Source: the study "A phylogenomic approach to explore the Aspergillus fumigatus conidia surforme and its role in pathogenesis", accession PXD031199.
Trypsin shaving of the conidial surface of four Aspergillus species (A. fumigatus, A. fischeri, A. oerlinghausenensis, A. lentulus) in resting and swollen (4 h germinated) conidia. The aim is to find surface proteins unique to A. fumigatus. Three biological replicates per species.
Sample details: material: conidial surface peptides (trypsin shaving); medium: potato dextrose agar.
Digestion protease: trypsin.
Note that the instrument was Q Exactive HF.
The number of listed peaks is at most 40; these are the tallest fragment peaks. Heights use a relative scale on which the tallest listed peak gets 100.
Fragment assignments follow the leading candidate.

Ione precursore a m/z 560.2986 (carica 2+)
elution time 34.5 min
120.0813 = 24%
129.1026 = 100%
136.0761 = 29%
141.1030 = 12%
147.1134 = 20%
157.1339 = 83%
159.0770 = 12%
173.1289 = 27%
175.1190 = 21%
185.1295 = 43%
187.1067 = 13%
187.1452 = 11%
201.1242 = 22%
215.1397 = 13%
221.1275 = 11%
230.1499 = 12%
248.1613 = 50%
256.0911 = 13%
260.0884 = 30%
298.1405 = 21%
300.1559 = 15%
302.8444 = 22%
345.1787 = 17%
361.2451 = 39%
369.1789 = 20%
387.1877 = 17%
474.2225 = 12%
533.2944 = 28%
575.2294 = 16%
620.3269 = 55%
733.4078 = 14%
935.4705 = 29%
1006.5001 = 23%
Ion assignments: y1-H2O at 129.1026 | y1 at 147.1134 | a2 at 157.1339 | int SI-CO at 173.1289 | b2 at 185.1295 | int IT-CO at 187.1452 | int SI at 201.1242 | int IT at 215.1397 | y2-H2O at 230.1499 | y2 at 248.1613 | int SGD at 260.0884 | b3 at 300.1559 | int SISG at 345.1787 | y3 at 361.2451 | b4-H2O at 369.1789 | b4 at 387.1877 | y5 at 533.2944 | y6 at 620.3269 | y7 at 733.4078 | y9 at 935.4705 | y10 at 1006.5001
Likeliest peptide: IADSISGDITK
Probability: 0.99
Mods: none | Formula: C47H82N12O19 | Explained intensity: 76% | Cleavages seen: 9 of 10 | Order not shown by the fragments: G7-D8